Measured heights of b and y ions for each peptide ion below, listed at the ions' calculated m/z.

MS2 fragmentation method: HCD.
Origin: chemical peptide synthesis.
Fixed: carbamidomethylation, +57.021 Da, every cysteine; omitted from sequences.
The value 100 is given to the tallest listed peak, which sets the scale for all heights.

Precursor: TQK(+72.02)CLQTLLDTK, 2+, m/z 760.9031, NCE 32
{147.113, 48} (y(1))
{230.114, 100} (b(2))
{248.160, 90} (y(2))
{363.187, 73} (y(3))
{430.230, 65} (b(3))
{466.729, 1} (b(7)++)
{476.271, 45} (y(4))
{589.356, 26} (y(5))
{590.260, 5} (b(4))
{687.850, 3} (b(11)++)
{690.403, 53} (y(6))
{818.462, 29} (y(7))
{931.546, 49} (y(8))
{932.451, 1} (b(7))

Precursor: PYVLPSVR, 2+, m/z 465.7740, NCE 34
{175.119, 23} (y(1))
{229.640, 1} (y(4)++)
{261.123, 66} (b(2))
{274.187, 2} (y(2))
{360.192, 24} (b(3))
{361.219, 2} (y(3))
{458.272, 66} (y(4))
{473.276, 2} (b(4))
{571.356, 57} (y(5))
{670.425, 100} (y(6))
{833.488, 65} (y(7))

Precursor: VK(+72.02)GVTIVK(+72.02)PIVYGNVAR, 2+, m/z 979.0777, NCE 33
{175.119, 12} (y(1))
{246.156, 2} (y(2))
{300.192, 28} (b(2))
{357.213, 43} (b(3))
{456.282, 11} (b(4))
{516.289, 4} (y(5))
{557.329, 4} (b(5))
{670.413, 3} (b(6))
{679.352, 10} (y(6))
{769.482, 3} (b(7))
{778.421, 6} (y(7))
{891.505, 3} (y(8))
{988.557, 100} (y(9))
{1188.674, 52} (y(10))
{1287.742, 52} (y(11))
{1400.826, 21} (y(12))
{1501.874, 47} (y(13))
{1600.942, 3} (y(14))
{1657.964, 25} (y(15))

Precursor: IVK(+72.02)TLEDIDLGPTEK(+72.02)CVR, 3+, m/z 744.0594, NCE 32
{175.119, 95} (y(1))
{213.160, 66} (b(2))
{217.613, 9} (y(3)++)
{274.187, 23} (y(2))
{314.207, 27} (b(5)++)
{317.671, 5} (y(4)++)
{413.276, 41} (b(3))
{432.716, 8} (y(6)++)
{492.784, 3} (b(8)++)
{509.753, 48} (y(8)++)
{514.324, 17} (b(4))
{550.298, 9} (b(9)++)
{627.408, 18} (b(5))
{635.350, 20} (b(11)++)
{864.424, 3} (y(6))
{871.477, 35} (b(7))
{1018.499, 100} (y(8))
{1059.043, 3} (y(17)++)
{1099.588, 3} (b(9))
{1212.672, 2} (b(10))
{1246.610, 3} (y(10))

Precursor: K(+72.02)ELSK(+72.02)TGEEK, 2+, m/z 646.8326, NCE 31
{147.113, 35} (y(1))
{276.155, 34} (y(2))
{330.166, 83} (b(2))
{382.195, 2} (y(6)++)
{405.198, 3} (y(3))
{416.227, 7} (b(6)++)
{425.711, 1} (y(7)++)
{443.250, 40} (b(3))
{444.737, 1} (b(7)++)
{462.219, 28} (y(4))
{482.253, 3} (y(8)++)
{530.282, 11} (b(4))
{563.267, 36} (y(5))
{730.398, 2} (b(5))
{763.383, 28} (y(6))
{850.415, 67} (y(7))
{963.499, 100} (y(8))
{1017.510, 2} (b(8))
{1092.542, 31} (y(9))
{1146.552, 3} (b(9))

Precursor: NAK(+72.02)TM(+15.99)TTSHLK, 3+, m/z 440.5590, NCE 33
{147.113, 67} (y(1))
{186.087, 20} (b(2))
{242.648, 6} (y(4)++)
{260.197, 67} (y(2))
{343.695, 5} (y(6)++)
{386.203, 36} (b(3))
{397.256, 49} (y(3))
{417.213, 12} (y(7)++)
{467.737, 19} (y(8)++)
{484.288, 78} (y(4))
{487.251, 15} (b(4))
{567.795, 62} (y(9)++)
{585.336, 64} (y(5))
{686.383, 100} (y(6))
{833.419, 19} (y(7))
{934.466, 27} (y(8))

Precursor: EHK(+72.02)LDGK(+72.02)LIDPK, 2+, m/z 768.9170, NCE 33
{147.113, 11} (y(1))
{244.166, 100} (y(2))
{267.109, 28} (b(2))
{359.193, 8} (y(3))
{467.225, 27} (b(3))
{472.277, 3} (y(4))
{476.740, 1} (b(7)++)
{479.266, 1} (y(8)++)
{580.309, 4} (b(4))
{585.361, 4} (y(5))
{695.336, 5} (b(5))
{704.396, 3} (y(11)++)
{752.357, 4} (b(6))
{785.477, 1} (y(6))
{842.498, 7} (y(7))
{952.473, 11} (b(7))
{957.525, 12} (y(8))
{1065.557, 8} (b(8))
{1070.609, 13} (y(9))
{1178.642, 4} (b(9))
{1270.725, 11} (y(10))
{1293.668, 13} (b(10))

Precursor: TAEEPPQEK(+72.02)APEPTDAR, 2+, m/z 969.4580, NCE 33
{173.092, 17} (b(2))
{175.119, 6} (y(1))
{246.156, 39} (y(2))
{302.135, 12} (b(3))
{361.183, 2} (y(3))
{431.177, 4} (b(4))
{528.230, 1} (b(5))
{559.283, 26} (y(5))
{657.320, 1} (y(11)++)
{688.326, 2} (y(6))
{705.847, 13} (y(12)++)
{753.341, 2} (b(7))
{754.373, 100} (y(13)++)
{785.379, 47} (y(7))
{856.416, 28} (y(8))
{882.384, 3} (b(8))
{1056.532, 18} (y(9))
{1082.500, 3} (b(9))
{1153.537, 2} (b(10))
{1185.575, 10} (y(10))
{1313.633, 4} (y(11))
{1410.686, 20} (y(12))
{1507.739, 24} (y(13))
{1636.781, 1} (y(14))

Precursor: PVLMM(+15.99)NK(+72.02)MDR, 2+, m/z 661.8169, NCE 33
{175.119, 100} (y(1))
{197.128, 92} (b(2))
{290.146, 19} (y(2))
{310.213, 43} (b(3))
{421.186, 11} (y(3))
{517.248, 11} (b(8)++)
{621.302, 10} (y(4))
{882.381, 30} (y(6))
{902.447, 9} (b(7))
{1013.421, 44} (y(7))
{1126.505, 72} (y(8))
{1225.574, 16} (y(9))

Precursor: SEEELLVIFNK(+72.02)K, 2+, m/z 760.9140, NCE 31
{147.113, 34} (y(1))
{217.082, 70} (b(2))
{346.124, 19} (b(3))
{347.229, 48} (y(2))
{461.272, 60} (y(3))
{475.167, 36} (b(4))
{588.251, 22} (b(5))
{588.355, 5} (y(9)++)
{608.340, 72} (y(4))
{701.335, 30} (b(6))
{721.424, 65} (y(5))
{800.404, 6} (b(7))
{820.493, 100} (y(6))
{913.488, 7} (b(8))
{933.577, 52} (y(7))
{1046.661, 30} (y(8))
{1175.703, 12} (y(9))
{1304.746, 6} (y(10))

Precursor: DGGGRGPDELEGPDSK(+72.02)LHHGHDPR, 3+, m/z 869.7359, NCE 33
{175.119, 12} (y(1))
{272.172, 100} (y(2))
{581.279, 2} (y(5))
{597.274, 2} (b(7))
{628.318, 2} (y(10)++)
{712.301, 6} (b(8))
{718.338, 5} (y(6))
{841.344, 2} (b(9))
{855.397, 2} (y(7))
{954.428, 2} (b(10))
{1083.470, 5} (b(11))
{1111.005, 10} (b(21)++)
{1168.518, 33} (b(22)++)
{1352.571, 6} (b(14))
{1752.803, 3} (b(17))
{1889.862, 3} (b(18))

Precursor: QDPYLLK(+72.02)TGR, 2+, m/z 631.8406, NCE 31
{175.119, 51} (y(1))
{232.140, 9} (y(2))
{244.093, 38} (b(2))
{333.188, 29} (y(3))
{341.146, 15} (b(3))
{380.240, 6} (y(6)++)
{461.771, 1} (y(7)++)
{504.209, 2} (b(4))
{510.298, 38} (y(8)++)
{516.274, 13} (b(8)++)
{533.304, 81} (y(4))
{567.811, 7} (y(9)++)
{617.293, 10} (b(5))
{646.388, 73} (y(5))
{759.472, 48} (y(6))
{922.536, 19} (y(7))
{1019.588, 100} (y(8))
{1134.615, 3} (y(9))

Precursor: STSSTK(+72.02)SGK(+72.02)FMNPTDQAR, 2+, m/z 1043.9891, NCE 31
{175.119, 16} (y(1))
{189.087, 5} (b(2))
{246.156, 10} (y(2))
{276.119, 2} (b(3))
{363.151, 2} (b(4))
{374.215, 18} (y(3))
{464.199, 3} (b(5))
{489.242, 9} (y(4))
{590.289, 6} (y(5))
{664.315, 4} (b(6))
{687.342, 100} (y(6))
{749.348, 3} (b(13)++)
{751.347, 4} (b(7))
{801.385, 53} (y(7))
{808.368, 3} (b(8))
{812.393, 5} (y(13)++)
{857.385, 1} (b(15)++)
{862.917, 4} (y(14)++)
{906.433, 2} (y(15)++)
{932.425, 30} (y(8))
{949.949, 1} (y(16)++)
{1008.484, 8} (b(9))
{1079.494, 51} (y(9))
{1155.553, 2} (b(10))
{1279.610, 9} (y(10))
{1286.593, 2} (b(11))
{1336.631, 34} (y(11))
{1400.636, 2} (b(12))
{1423.663, 38} (y(12))
{1623.780, 5} (y(13))
{1724.827, 1} (y(14))
{1898.891, 1} (y(16))

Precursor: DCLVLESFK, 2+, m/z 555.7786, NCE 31
{147.113, 100} (y(1))
{276.065, 68} (b(2))
{294.181, 26} (y(2))
{381.213, 27} (y(3))
{389.149, 18} (b(3))
{498.265, 8} (y(8)++)
{510.256, 17} (y(4))
{623.340, 43} (y(5))
{722.408, 65} (y(6))
{730.344, 17} (b(6))
{835.492, 44} (y(7))